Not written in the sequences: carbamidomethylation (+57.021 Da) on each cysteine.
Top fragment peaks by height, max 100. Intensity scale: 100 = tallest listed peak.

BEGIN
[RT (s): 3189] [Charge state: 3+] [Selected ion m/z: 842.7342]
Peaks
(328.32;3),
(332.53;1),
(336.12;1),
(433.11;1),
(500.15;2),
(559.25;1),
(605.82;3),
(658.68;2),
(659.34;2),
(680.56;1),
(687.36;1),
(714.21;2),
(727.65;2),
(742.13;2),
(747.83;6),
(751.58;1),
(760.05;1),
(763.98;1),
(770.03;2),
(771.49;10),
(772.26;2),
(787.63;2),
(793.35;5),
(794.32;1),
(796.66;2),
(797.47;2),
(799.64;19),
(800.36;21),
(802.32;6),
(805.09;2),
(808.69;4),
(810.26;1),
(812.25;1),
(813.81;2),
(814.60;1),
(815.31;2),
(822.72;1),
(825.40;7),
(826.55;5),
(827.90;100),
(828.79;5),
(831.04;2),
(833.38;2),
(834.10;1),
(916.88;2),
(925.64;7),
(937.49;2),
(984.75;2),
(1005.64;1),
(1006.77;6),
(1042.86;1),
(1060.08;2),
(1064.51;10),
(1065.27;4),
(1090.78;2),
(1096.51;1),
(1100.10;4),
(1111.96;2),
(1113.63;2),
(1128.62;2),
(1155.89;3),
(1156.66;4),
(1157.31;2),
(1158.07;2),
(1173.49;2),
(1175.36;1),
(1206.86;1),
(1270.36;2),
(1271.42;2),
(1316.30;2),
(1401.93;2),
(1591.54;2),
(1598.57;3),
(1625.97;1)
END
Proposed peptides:
* LTALDYHNPSGFNCK[+6.0201]DETEFR[+6.0201]	0.99
Mods: a heavy SILAC label on K15 and a heavy SILAC label on R21 | Elemental formula: C97[13C]12H160N30O37S | Theoretical neutral mass: 2525.1684 Da | Precursor mass error: +4.9 ppm | Explained intensity: 26% | Bonds covered: 10 of 20 | Protein match: RNA transcription, translation and transport factor protein (RTRAF, Q9CQE8) | Location: 6-26
Explained peaks:
328.32  y2
802.32  y6
605.82  y9(2+)
1598.57  y13
800.36  y13(2+)
925.64  y15(2+)
1006.77  y16(2+)
1064.51  y17(2+)
747.83  y18(3+)
1156.66  y19(2+)
771.49  y19(3+)
1100.10  b19(2+)
1173.49  b20(2+)

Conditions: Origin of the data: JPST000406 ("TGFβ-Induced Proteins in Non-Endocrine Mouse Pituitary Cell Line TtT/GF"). The sample comes from Mus musculus. Recorded for this sample: strain: TtT/GF; material: cultured cells; silac mix: vehicle (light) and SB431542 TGFβ receptor I inhibitor (heavy); fraction: fraction 5. Protease used: trypsin. What were the spectra measured on? LTQ Orbitrap. Fragment masses are of low resolution, good to about 0.5 m/z.